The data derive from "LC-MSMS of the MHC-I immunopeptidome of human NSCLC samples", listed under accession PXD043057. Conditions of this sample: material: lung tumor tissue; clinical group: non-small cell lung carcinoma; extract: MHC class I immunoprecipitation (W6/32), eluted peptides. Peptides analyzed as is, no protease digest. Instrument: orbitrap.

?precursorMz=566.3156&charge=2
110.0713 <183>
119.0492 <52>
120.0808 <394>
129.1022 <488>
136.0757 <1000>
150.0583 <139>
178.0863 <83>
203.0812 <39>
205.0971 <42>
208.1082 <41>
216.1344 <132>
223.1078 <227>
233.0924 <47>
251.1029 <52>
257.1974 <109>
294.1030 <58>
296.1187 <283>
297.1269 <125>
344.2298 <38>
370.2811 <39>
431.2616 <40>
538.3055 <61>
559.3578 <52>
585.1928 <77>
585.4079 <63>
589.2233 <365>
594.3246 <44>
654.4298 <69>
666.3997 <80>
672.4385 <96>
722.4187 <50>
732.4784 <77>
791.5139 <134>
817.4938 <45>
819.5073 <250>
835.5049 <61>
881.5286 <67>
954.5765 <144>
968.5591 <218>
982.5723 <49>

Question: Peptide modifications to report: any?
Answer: Nope.

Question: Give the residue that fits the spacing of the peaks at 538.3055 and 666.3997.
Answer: Difference 128.0942, in line with lysine (K) (residue mass 128.0950).

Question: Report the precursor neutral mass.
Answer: 1130.617 Da, obtained as 2 × (m/z − 1.00728).

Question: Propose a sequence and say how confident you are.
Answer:
- YSSKKKIFM, 99%

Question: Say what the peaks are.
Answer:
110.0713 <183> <n/a>
119.0492 <52> <n/a>
120.0808 <394> <imm F>
129.1022 <488> <n/a>
136.0757 <1000> <imm Y>
150.0583 <139> <y1>
178.0863 <83> <n/a>
203.0812 <39> <n/a>
205.0971 <42> <n/a>
208.1082 <41> <n/a>
216.1344 <132> <int. SK>
223.1078 <227> <a2>
233.0924 <47> <b2-H2O>
251.1029 <52> <b2>
257.1974 <109> <int. KK>
294.1030 <58> <n/a>
296.1187 <283> <n/a>
297.1269 <125> <y2>
344.2298 <38> <int. SKK>
370.2811 <39> <int. KKI>
431.2616 <40> <int. SSKK>
538.3055 <61> <y4>
559.3578 <52> <n/a>
585.1928 <77> <n/a>
585.4079 <63> <n/a>
589.2233 <365> <n/a>
594.3246 <44> <b5>
654.4298 <69> <n/a>
666.3997 <80> <y5>
672.4385 <96> <n/a>
722.4187 <50> <b6>
732.4784 <77> <n/a>
791.5139 <134> <n/a>
817.4938 <45> <b7-H2O>
819.5073 <250> <n/a>
835.5049 <61> <b7>
881.5286 <67> <y7>
954.5765 <144> <a8>
968.5591 <218> <y8>
982.5723 <49> <b8>

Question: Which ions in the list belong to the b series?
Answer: b2, b5, b6, b7 and b8.

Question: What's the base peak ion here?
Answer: The peak at m/z 136.0757 belongs to imm Y, i.e. the immonium ion of tyrosine.